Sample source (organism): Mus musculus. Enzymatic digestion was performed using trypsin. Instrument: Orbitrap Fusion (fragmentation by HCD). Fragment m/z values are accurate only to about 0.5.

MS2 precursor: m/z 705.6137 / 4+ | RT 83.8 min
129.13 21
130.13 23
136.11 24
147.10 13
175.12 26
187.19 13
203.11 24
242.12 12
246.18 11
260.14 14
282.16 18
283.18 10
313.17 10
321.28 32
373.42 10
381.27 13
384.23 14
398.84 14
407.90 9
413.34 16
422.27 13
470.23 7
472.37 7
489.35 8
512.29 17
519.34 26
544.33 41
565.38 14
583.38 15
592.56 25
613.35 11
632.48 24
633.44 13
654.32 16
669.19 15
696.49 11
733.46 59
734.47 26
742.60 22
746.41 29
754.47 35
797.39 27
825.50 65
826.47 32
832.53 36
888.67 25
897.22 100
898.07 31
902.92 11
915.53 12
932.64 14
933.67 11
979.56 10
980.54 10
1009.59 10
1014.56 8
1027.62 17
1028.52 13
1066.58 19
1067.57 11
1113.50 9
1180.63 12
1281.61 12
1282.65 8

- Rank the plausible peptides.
  TTPPSVYPLAPGSAAQTNSM(ox)VTLGCLVK - almost certain

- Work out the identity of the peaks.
  y1-H2O	129.13
y1-NH3	130.13
Y immonium	136.11
y1	147.10
a2	175.12
b2	203.11
y2	246.18
y5++	260.14
b3-H2O	282.16
y5	519.34
b6-H2O	565.38
b6	583.38
y6	632.48
y7	733.46
y7 isotope	734.47
b7	746.41
b8-H2O	825.50
b8-H2O isotope	826.47
y8	832.53
y18++	897.22
y19++	932.64
y9	979.56
b10-H2O	1009.59
b10	1027.62
b10 isotope	1028.52
y10	1066.58
y10 isotope	1067.57
y11	1180.63
y12	1281.61
y12 isotope	1282.65